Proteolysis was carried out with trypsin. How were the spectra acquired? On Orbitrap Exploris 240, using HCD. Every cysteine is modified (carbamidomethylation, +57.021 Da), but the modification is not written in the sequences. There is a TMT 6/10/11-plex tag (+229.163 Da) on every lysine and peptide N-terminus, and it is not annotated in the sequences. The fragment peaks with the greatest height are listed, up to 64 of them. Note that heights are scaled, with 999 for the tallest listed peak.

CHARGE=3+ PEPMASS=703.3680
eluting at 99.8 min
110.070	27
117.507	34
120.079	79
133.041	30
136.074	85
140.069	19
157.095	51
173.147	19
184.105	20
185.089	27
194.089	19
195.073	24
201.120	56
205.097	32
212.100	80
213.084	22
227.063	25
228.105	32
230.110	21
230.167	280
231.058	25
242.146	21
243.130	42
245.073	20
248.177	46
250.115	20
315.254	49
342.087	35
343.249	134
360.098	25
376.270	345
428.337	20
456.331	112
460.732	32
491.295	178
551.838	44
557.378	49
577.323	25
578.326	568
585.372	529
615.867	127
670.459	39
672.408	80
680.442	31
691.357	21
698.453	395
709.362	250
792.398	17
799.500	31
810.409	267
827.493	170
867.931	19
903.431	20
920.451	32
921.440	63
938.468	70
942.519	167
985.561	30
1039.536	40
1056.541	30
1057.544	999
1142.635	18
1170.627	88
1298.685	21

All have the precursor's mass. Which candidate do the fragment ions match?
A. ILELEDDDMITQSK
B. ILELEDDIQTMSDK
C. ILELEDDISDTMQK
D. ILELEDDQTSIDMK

Candidate B.

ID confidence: high, 99%
Peak identities: 212.100 -> internal QT-H2O; 227.063 -> internal ED-H2O; 230.110 -> internal QT; 230.167 -> intact tag; 231.058 -> internal DD; 242.146 -> internal IQ; 243.130 -> internal LE; 245.073 -> internal ED; 315.254 -> a1; 342.087 -> internal EDD-H2O; 343.249 -> b1; 360.098 -> internal EDD; 376.270 -> y1; 428.337 -> a2; 456.331 -> b2; 460.732 -> y6-H2O^2+; 491.295 -> y2; 557.378 -> a3; 578.326 -> y3; 585.372 -> b3; 670.459 -> a4; 680.442 -> b4-H2O; 691.357 -> y4-H2O; 698.453 -> b4; 709.362 -> y4; 792.398 -> y5-H2O; 799.500 -> a5; 810.409 -> y5; 827.493 -> b5; 920.451 -> y6-H2O; 921.440 -> y6-NH3; 938.468 -> y6; 942.519 -> b6; 1039.536 -> b7-H2O; 1057.544 -> b7; 1142.635 -> a8; 1170.627 -> b8; 1298.685 -> b9